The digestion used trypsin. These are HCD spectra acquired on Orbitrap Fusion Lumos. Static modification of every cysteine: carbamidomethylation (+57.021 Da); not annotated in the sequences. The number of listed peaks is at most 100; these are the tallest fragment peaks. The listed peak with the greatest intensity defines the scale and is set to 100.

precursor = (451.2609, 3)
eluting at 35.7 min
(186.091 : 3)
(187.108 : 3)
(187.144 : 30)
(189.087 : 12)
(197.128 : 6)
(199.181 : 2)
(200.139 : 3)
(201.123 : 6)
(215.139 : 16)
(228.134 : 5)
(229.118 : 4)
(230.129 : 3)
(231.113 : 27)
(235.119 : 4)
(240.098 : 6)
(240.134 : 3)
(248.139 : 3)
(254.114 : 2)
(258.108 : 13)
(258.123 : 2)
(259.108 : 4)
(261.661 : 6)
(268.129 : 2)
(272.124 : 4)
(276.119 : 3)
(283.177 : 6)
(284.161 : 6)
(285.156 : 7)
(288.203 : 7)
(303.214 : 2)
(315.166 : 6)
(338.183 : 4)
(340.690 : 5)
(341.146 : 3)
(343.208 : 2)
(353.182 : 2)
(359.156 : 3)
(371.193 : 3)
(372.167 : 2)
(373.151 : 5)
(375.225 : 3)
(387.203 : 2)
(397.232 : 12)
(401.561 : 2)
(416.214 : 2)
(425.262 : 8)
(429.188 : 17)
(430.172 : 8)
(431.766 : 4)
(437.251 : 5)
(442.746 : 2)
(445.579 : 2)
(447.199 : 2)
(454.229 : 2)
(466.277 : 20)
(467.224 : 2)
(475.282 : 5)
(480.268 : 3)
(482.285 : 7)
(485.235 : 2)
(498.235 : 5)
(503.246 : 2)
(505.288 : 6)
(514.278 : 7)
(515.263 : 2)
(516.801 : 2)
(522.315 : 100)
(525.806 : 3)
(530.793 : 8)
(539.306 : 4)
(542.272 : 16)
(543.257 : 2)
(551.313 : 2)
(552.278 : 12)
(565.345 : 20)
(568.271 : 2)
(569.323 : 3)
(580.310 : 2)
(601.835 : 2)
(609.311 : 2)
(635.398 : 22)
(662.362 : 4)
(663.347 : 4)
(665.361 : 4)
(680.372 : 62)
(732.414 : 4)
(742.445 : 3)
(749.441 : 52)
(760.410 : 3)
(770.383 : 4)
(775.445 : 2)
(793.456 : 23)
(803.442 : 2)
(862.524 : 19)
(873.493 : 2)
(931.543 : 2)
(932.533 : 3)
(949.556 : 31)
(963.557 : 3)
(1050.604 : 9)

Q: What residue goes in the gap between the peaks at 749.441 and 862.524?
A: It works out to 113.083, which fits leucine or isoleucine (L/I) (residue mass 113.084).

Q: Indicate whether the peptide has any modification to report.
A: No reportable modification.

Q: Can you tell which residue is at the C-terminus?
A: R (arginine).

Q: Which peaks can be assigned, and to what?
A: 288.203: y2 +LR, 425.262: y3 +H, 522.315: y4 +P, 261.661: y4++, 635.398: y5 +L, 749.441: y6 +N, 375.225: y6++, 862.524: y7 +L, 431.766: y7++, 949.556: y8 +S, 475.282: y8++, 1050.604: y9 +T, 525.806: y9++, 569.323: y10++ +S, 215.139: b2 +IT, 505.288: y4-NH3, 732.414: y6-NH3, 931.543: y8-H2O, 932.533: y8-NH3, 466.277: y8-H2O++, 516.801: y9-H2O++, 197.128: b2-H2O, 284.161: b3-H2O, 187.144: a2, 189.087: internal TS, 200.139: internal LN-CO, 201.123: internal SL, 228.134: internal LN, 235.119: internal PH, 258.108: internal STS-H2O, 276.119: internal STS, 315.166: internal SLN, 416.214: internal TSLN

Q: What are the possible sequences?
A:
1. ITSTSLNLPHLR | almost certain, 99%
Probably mixed in: QFNGLIDVYRK (3+), giving 303.214: y2, 447.199: b4, 565.345: y4, 680.372: y5, 793.456: y6, 963.557: y8